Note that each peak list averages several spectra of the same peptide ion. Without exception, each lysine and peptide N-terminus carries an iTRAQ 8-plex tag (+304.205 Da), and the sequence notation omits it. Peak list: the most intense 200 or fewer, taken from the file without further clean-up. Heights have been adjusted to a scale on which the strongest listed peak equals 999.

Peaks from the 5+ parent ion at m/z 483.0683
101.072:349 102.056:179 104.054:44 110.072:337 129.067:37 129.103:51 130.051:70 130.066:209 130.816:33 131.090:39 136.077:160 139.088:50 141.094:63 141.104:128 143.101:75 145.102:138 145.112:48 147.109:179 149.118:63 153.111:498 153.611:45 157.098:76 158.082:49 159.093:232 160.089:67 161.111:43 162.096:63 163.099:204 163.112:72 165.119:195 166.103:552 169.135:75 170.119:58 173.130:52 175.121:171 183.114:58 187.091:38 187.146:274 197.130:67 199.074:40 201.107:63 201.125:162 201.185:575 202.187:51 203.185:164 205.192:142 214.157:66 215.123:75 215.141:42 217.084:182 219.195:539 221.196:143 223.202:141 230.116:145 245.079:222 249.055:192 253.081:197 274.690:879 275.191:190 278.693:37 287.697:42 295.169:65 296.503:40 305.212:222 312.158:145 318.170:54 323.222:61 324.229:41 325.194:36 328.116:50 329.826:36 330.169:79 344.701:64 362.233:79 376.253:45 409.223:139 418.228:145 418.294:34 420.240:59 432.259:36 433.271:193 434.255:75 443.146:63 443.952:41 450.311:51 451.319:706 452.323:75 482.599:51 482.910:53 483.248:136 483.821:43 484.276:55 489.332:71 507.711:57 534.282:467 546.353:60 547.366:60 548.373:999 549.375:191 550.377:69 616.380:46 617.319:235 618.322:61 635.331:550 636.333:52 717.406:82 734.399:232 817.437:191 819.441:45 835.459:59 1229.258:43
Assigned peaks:
y2 548.373
y2^2 274.690
y1 451.319
b4 635.331
b3 534.282
Imm-Q 101.072
b4-18 617.319
b5 734.399
tag ion 305.212
b6-18 817.437
y2 13C 549.375
y2^2 13C 275.191
Imm-E 102.056
internal TLN(deam)-18 312.158
internal TLN(deam) 330.169
b1 362.233
y1 13C 452.323
y2 13C2 550.377
b4-18 13C 618.322
b4 13C 636.333
Shortlist:
1. GGDTVTLN(deam)ETDLTQIPK | 0.90
Bond coverage: 6 of 16; Source protein: Acid stress chaperone HdeB (hdeB, P0AET2); Location: 66-82; Organism: Escherichia coli

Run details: The origin of the sample is Escherichia coli. The spectra were recorded with HCD fragmentation.